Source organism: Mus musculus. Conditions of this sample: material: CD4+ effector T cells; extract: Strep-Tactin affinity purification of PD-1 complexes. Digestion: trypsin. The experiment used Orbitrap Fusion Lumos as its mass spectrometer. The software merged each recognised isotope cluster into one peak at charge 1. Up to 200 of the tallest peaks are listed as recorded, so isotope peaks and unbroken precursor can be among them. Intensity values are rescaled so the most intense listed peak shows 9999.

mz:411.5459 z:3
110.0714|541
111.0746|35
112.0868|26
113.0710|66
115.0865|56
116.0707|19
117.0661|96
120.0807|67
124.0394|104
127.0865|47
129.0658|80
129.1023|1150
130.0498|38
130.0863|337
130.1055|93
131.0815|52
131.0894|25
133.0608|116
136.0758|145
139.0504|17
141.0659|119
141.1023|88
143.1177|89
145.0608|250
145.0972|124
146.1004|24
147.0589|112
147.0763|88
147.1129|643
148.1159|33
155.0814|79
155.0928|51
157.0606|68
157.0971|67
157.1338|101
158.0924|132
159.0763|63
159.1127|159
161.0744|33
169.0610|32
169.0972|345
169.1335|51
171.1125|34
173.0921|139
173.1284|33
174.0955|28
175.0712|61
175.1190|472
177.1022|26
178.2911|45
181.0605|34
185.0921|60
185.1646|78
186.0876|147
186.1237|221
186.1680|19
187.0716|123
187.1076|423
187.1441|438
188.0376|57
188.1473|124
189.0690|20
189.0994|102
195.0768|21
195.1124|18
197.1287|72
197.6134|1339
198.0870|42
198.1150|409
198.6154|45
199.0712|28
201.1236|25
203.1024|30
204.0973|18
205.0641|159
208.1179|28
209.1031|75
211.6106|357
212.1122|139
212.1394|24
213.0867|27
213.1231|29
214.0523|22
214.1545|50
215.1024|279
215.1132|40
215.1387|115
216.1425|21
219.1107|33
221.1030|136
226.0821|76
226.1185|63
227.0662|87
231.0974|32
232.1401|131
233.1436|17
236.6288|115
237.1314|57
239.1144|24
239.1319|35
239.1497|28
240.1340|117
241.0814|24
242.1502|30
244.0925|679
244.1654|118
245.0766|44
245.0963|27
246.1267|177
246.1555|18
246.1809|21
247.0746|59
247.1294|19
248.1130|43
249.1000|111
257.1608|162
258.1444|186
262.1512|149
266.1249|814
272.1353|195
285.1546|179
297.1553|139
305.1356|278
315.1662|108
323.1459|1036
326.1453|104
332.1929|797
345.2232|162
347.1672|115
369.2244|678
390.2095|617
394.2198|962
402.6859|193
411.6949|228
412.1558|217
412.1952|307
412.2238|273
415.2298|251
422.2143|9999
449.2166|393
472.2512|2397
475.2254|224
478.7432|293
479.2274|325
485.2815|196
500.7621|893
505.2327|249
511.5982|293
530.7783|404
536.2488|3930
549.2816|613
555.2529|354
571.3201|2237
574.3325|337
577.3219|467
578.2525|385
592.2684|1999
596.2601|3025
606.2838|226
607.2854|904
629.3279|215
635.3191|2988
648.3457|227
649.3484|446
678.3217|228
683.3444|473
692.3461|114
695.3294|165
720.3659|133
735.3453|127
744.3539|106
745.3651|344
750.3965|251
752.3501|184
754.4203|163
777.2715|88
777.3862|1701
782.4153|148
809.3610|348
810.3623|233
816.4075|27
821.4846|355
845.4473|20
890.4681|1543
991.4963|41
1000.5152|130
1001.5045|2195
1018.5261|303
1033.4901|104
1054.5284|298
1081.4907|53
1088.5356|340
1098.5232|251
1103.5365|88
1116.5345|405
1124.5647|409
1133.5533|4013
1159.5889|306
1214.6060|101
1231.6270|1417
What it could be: {"VDQLK(cam)SDQSR": "more likely than not, 75%"}
Observed mass: 1231.616 Da
Fragment matches: 112.0868 imm. R-NH3; 158.0924 y1-NH3; 175.1190 y1; 187.1076 a2; 215.1024 b2; 262.1512 y2; 315.1662 a3; 390.2095 y3; 422.2143 b7^2+; 500.7621 y8-H2O^2+; 505.2327 y4; 592.2684 y5; 777.3862 y6; 890.4681 y7; 1000.5152 y8-H2O; 1001.5045 y8-NH3; 1018.5261 y8; 1116.5345 y9-NH3; 1133.5533 y9